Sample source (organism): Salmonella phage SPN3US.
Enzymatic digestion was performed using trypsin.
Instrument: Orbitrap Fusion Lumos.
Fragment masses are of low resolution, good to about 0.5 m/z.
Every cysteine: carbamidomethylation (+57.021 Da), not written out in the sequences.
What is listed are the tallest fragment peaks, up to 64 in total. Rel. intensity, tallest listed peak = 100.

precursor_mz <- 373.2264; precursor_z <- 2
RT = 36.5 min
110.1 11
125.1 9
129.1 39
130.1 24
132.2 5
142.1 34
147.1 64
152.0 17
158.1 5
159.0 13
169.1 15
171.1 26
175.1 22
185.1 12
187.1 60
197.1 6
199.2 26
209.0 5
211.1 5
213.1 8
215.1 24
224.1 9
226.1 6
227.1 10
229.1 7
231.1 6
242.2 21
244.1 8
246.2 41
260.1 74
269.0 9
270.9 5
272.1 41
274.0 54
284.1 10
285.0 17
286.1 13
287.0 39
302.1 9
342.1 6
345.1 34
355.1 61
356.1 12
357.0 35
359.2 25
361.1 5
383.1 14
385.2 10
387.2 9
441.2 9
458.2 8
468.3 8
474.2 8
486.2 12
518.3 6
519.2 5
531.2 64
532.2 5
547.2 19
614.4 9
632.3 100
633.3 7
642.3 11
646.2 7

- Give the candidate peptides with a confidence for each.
  LTGDVLK (0.99)

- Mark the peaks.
  129.1 = y1-H2O | 147.1 = y1 | 187.1 = a2 | 197.1 = b2-H2O | 215.1 = b2 | 242.2 = y2-H2O | 244.1 = a3 | 260.1 = y2 | 272.1 = b3 | 359.2 = y3 | 387.2 = b4 | 458.2 = a5 | 474.2 = y4 | 486.2 = b5 | 531.2 = y5 | 532.2 = y5 isotope | 632.3 = y6 | 633.3 = y6 isotope

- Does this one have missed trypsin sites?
  No site was missed.